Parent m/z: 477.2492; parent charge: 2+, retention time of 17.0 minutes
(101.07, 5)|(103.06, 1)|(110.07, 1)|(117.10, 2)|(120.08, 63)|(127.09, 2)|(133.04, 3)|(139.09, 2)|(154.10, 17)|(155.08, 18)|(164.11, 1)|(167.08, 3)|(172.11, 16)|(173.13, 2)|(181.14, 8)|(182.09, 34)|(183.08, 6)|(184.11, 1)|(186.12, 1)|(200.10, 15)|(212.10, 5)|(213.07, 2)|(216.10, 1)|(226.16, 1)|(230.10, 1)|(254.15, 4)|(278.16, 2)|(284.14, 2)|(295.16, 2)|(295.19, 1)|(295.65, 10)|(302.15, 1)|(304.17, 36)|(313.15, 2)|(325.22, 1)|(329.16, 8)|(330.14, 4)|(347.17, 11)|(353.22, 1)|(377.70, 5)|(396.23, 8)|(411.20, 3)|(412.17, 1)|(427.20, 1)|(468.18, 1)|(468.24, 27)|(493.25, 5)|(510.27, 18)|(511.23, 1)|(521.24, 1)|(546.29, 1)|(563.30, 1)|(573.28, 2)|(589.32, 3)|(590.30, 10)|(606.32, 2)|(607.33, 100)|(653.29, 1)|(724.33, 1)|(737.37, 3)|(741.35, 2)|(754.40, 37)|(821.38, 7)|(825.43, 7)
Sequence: QAFPNTNR(+6)
Chance of being right: 99%
Next best: n/a
Modified residues: a heavy SILAC label on R8
Formula: C34[13C]6H62N14O13
Mass error: +1.7 ppm
Matched intensity: 82%
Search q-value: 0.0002
From protein: Elongation factor 1-gamma (EEF1G, P26641)
Species: Homo sapiens
Observed mass: 952.484 Da
Residues the ladder does not order: T6-N7
What each peak is: 101.07 [a_1] | 120.08 [imm F] | 164.11 [y_1-NH3] | 172.11 [a_2] | 181.14 [y_1] | 182.09 [b_2-H2O] | 183.08 [b_2-NH3] | 184.11 [int PN-CO] | 200.10 [b_2] | 212.10 [int PN] | 216.10 [int NT] | 278.16 [y_2-NH3] | 295.65 [y_5-NH3++] | 304.17 [y_5++] | 313.15 [int PNT] | 329.16 [b_3-H2O] | 330.14 [b_3-NH3] | 347.17 [b_3] | 377.70 [y_6++] | 396.23 [y_3] | 427.20 [b_4-NH3] | 468.24 [p-H2O++] | 510.27 [y_4] | 589.32 [y_5-H2O] | 590.30 [y_5-NH3] | 607.33 [y_5] | 737.37 [y_6-NH3] | 754.40 [y_6] | 825.43 [y_7]

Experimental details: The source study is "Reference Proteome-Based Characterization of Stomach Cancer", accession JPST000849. The sample was sourced from Homo sapiens. Sample conditions: strain: MKN-74; material: cells; health: stomach cancer; fraction: fraction 7. Protein cleavage by trypsin. Run on Q Exactive, fragmented with HCD.